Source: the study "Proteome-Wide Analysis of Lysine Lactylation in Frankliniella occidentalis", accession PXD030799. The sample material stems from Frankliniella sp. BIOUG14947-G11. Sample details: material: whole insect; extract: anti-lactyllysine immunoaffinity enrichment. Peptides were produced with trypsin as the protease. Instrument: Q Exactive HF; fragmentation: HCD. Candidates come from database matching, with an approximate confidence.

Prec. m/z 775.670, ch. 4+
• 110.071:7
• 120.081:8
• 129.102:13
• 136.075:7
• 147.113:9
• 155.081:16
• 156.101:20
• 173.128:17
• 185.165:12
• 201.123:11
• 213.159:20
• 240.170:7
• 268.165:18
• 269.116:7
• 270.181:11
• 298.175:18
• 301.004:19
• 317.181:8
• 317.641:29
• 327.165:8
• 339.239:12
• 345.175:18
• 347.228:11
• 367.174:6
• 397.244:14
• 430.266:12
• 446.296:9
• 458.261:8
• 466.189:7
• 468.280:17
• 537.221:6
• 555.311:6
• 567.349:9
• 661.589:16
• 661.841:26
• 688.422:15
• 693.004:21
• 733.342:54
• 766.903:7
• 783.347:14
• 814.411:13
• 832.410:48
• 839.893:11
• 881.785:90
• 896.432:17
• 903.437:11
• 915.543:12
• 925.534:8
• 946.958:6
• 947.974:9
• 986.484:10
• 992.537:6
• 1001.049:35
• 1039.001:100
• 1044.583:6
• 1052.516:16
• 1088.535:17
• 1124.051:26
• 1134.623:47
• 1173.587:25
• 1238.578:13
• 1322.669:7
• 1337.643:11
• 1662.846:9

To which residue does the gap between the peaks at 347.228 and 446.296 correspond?
The two peaks differ by 99.068; this matches valine (V), residue mass 99.068.

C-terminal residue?
Lysine, symbol K.

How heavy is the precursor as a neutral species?
3098.651 Da = 4 × (m/z − 1.00728).

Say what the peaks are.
{"immonium H": 110.07, "y1-H2O": 129.10, "immonium Y": 136.08, "y1": 147.11, "PGI internal": 268.17, "b6++": 269.12, "b7++": 317.64, "PLK internal": 339.24, "y2": 347.23, "b8++": 367.17, "y3": 446.30, "LKPE internal": 468.28, "b6": 537.22, "y5": 688.42, "b8": 733.34, "b9": 832.41, "y7": 915.54, "b11": 986.48, "y16-NH3++": 992.54, "y16++": 1001.05, "y8": 1044.58, "y19++": 1134.62, "y13": 1662.85}

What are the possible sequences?
MHGGGPPVVPGIPLKPEYTQENIELVK(+72.02)K
Conf.: 0.90

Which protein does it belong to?
C-1-tetrahydrofolate synthase, cytoplasmic (LOC113209893, A0A6J1SRJ4, Frankliniella occidentalis), residues 710 to 737.

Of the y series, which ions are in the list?
y1, y2, y3, y5, y7, y8, y13, y16 and y19.

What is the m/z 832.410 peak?
m/z 832.410 is b9: the first 9 residues (MHGGGPPVV), charge 1+.